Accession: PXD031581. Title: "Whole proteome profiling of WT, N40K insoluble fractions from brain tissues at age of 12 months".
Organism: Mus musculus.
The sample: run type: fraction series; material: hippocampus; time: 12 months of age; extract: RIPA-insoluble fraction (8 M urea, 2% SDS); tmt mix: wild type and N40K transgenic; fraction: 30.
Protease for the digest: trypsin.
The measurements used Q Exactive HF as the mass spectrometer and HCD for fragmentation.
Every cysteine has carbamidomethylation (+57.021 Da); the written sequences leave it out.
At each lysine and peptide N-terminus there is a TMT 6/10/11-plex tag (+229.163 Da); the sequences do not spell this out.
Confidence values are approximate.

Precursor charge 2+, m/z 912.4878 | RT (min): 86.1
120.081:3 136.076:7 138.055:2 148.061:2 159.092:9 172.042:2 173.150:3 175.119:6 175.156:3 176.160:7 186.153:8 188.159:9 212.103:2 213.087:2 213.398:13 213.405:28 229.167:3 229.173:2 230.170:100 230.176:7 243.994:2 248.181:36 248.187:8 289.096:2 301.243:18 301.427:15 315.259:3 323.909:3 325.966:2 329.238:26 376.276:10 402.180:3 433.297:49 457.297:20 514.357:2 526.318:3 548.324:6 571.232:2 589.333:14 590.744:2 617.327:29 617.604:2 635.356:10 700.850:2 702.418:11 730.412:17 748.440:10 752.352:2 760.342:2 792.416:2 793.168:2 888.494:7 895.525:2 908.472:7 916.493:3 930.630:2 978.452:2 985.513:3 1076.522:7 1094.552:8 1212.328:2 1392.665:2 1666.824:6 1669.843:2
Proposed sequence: VQCLWCLSDGK
Probability: 0.90
Mods: only the fixed ones | Elemental formula: C74[13C]8H132N18[15N]2O22S2 | Theoretical neutral mass: 1822.9476 Da | Precursor error: +7.4 ppm | Bonds covered: 10 of 10 | Observed mass: 1822.961 Da
Assignments: cleaved tag = 230.170 | y2 = 433.297 | b3 = 617.327 | b1 = 329.238 | b2 = 457.297 | a1 = 301.243 | b4 = 730.412 | a3 = 589.333 | a4 = 702.418 | y5 = 748.440 | y1 = 376.276 | y4 = 635.356 | imm. W = 159.092 | y7 = 1094.552 | y6 = 908.472 | b6 = 1076.522 | a5 = 888.494 | y3 = 548.324 | b5 = 916.493 | internal-QCL = 402.180 | internal-QC = 289.096